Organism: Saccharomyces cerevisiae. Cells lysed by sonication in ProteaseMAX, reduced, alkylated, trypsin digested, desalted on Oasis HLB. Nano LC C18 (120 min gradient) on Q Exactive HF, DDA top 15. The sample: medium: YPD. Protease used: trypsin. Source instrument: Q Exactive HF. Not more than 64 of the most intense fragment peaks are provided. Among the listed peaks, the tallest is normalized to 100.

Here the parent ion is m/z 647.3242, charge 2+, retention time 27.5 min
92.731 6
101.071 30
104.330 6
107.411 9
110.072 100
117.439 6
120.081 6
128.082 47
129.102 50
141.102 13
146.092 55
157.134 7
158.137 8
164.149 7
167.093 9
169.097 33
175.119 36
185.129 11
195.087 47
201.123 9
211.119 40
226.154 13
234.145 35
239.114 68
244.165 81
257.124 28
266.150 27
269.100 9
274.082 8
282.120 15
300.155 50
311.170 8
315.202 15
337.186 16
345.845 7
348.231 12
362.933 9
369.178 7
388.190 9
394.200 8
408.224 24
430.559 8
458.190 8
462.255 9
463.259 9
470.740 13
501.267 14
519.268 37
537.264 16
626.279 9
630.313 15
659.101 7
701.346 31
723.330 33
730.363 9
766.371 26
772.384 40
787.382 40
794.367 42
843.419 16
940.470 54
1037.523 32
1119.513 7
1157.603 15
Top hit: QQPPAAAEGEAPK
Match confidence: 0.99
Formula: C55H88N16O20
Monoisotopic mass: 1292.6361 Da
Error: -1.7 ppm
Share of listed intensity explained: 43%
Bonds covered: 9 of 12
Protein: Protein BMH1 (BMH1, P29311)
Protein positions: 255-267
Taxon: Saccharomyces cerevisiae
Cleavage: one end was not made by the enzyme
Order not shown by the fragments: G9-E10, P12-K13
Labelled peaks:
92.731 6 ?
101.071 30 a1
104.330 6 ?
107.411 9 ?
110.072 100 ?
117.439 6 ?
120.081 6 ?
128.082 47 ?
129.102 50 y1-H2O
141.102 13 ?
146.092 55 ?
157.134 7 ?
158.137 8 ?
164.149 7 ?
167.093 9 ?
169.097 33 ?
175.119 36 ?
185.129 11 ?
195.087 47 ?
201.123 9 ?
211.119 40 ?
226.154 13 y2-H2O
234.145 35 ?
239.114 68 b2-H2O
244.165 81 y2
257.124 28 b2
266.150 27 int(PPA)
269.100 9 ?
274.082 8 ?
282.120 15 ?
300.155 50 ?
311.170 8 int(PAAA)
315.202 15 y3
337.186 16 int(PPAA)
345.845 7 ?
348.231 12 ?
362.933 9 ?
369.178 7 ?
388.190 9 ?
394.200 8 ?
408.224 24 int(PPAAA)
430.559 8 ?
458.190 8 ?
462.255 9 ?
463.259 9 ?
470.740 13 y10++
501.267 14 y5
519.268 37 y11++
537.264 16 int(PPAAAE)
626.279 9 ?
630.313 15 y6
659.101 7 ?
701.346 31 y7
723.330 33 ?
730.363 9 ?
766.371 26 ?
772.384 40 y8
787.382 40 ?
794.367 42 ?
843.419 16 y9
940.470 54 y10
1037.523 32 y11
1119.513 7 ?
1157.603 15 ?